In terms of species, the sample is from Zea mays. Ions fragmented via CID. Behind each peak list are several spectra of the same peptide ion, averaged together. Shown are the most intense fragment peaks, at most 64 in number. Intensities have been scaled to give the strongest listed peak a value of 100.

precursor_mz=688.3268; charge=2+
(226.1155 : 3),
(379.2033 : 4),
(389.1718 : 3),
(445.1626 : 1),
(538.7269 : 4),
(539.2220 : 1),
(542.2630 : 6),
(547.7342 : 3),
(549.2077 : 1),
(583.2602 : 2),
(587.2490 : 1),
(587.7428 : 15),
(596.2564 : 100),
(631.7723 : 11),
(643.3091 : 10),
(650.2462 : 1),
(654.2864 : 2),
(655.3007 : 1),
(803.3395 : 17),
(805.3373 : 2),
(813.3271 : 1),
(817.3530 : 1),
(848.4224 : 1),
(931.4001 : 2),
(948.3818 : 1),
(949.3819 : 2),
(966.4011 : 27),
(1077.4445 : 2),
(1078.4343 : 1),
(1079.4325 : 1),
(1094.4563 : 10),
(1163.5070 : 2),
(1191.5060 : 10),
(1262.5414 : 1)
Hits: {"IAPQYC(+57.02)TYFGR": "high, 99%"}
PTMs: carbamidomethylation on C6 | Elemental formula: C63H90N16O17S | Monoisotopic mass: 1374.6391 Da | Explained intensity: 91% | Residues whose order the peaks leave open: F9-R11
Labelled peaks:
* 226.1155 = internal-PQ
* 379.2033 = y3
* 389.1718 = internal-PQY
* 538.7269 = y8-18^2
* 539.2220 = y8-17^2
* 542.2630 = y4
* 547.7342 = y8^2
* 549.2077 = internal-PQYC(+57.02)
* 587.2490 = y9-18^2
* 587.7428 = y9-17^2
* 596.2564 = y9^2
* 631.7723 = y10^2
* 643.3091 = y5
* 650.2462 = internal-PQYC(+57.02)T
* 803.3395 = y6
* 948.3818 = y7-18
* 966.4011 = y7
* 1094.4563 = y8
* 1191.5060 = y9
* 1262.5414 = y10